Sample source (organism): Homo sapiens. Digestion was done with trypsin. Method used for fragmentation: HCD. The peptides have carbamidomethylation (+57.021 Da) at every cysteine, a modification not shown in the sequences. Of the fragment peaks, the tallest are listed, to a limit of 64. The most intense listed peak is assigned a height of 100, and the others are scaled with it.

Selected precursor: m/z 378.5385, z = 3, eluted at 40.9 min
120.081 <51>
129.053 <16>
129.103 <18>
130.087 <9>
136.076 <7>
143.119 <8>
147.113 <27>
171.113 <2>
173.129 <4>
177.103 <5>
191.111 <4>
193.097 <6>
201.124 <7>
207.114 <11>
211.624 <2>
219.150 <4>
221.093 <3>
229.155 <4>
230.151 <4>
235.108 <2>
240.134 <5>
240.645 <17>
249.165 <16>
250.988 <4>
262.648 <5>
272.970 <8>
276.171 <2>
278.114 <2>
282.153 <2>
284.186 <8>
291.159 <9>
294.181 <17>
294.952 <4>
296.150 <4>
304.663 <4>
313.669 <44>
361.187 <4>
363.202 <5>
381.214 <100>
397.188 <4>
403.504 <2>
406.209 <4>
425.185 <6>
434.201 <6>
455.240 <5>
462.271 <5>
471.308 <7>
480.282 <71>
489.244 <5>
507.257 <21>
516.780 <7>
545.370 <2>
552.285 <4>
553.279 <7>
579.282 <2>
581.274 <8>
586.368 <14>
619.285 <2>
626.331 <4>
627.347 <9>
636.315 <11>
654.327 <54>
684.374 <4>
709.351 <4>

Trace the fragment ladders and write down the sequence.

Precursor (3+) at m/z 378.5385: neutral mass 1132.594 Da.

y-ion ladder, read starting at the C-terminus, from H2O plus a proton (19.018):
y1 147.113: +128.095 = K
y2 294.181: +147.068 = F
y3 381.214: +87.033 = S
y4 480.282: +99.068 = V
y5 627.347: +147.065 = F
y6 684.374: +57.027 = G
Subtracting the last y ion from MH+: 449.23 = an unassigned stretch

b fragments, read from the N-terminus, starting with one proton (1.007):
b2 230.151: +229.144 = a mass that would fit K + T
b? 507.257: +277.106 = a mass that would fit N + Y
b? 654.327: +147.070 = F

Across the two ladders, b 230.151 to the complement of y 684.374: 220.08 = a mass that would fit G + Y

Partial sequence: <gap 229.144><gap 220.08>GFVSFK.

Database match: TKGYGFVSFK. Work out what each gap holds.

229.144: TK, 229.143 by calculation
220.08: GY, 220.085 by calculation
The whole peptide comes to 1132.592 Da, against 1132.594 measured.

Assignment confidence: 0.99
Annotation: 120.08 imm F, 129.10 y1-18, 130.09 y1-17, 136.08 imm Y, 147.11 y1, 191.11 y3^2+, 193.10 internal GY-28, 207.11 internal SF-28, 221.09 internal GY, 230.15 b2, 235.11 internal SF, 240.65 y4^2+, 276.17 y2-18, 278.11 internal GYG, 294.18 y2, 363.20 y3-18, 381.21 y3, 406.21 internal KGYG, 425.19 internal GYGF, 462.27 y4-18, 480.28 y4, 489.24 b5-18, 507.26 b5, 516.78 y9^2+, 626.33 a6, 627.35 y5, 636.32 b6-18, 654.33 b6, 684.37 y6